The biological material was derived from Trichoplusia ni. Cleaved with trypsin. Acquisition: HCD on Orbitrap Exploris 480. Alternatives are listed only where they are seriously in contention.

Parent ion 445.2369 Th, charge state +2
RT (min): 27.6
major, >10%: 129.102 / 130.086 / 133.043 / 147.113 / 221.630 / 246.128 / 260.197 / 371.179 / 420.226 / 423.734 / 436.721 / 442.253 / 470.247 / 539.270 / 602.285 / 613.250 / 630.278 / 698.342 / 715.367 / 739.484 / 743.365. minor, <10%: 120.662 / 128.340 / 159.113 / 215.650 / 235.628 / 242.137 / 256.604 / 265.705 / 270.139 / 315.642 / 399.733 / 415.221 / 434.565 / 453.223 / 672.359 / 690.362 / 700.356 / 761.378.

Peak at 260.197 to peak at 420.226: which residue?
Taking the difference yields 160.029, in agreement with cysteine (C) with carbamidomethylation, residue mass 160.031.

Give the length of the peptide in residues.
The peptide has 7 residues.

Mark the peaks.
147.113	y1
260.197	y2
420.226	y3
690.362	y6
371.179	b3
470.247	b4
235.628	b4++
630.278	b5
315.642	b5++
743.365	b6
129.102	y1-H2O
130.086	y1-NH3
453.223	b4-NH3
613.250	b5-NH3
442.253	a4
602.285	a5
715.367	a6
436.721	parent-NH3++
133.043	imm. C(cam)

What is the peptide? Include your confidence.
(carb)-RNGVC(cam)LK
Estimated confidence: 85%
Also possible: ARNQC(cam)LK 5%
The fragments do not clearly separate these candidates.

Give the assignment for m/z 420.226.
Identity of m/z 420.226: y3 - the last 3 residues (CLK), charge 1+.

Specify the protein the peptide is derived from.
Isocitrate dehydrogenase [NAD] subunit gamma, mitochondrial-like (LOC113502727, A0A7E5WHI0), residues 112 to 118.

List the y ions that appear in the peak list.
y1, y2, y3 and y6.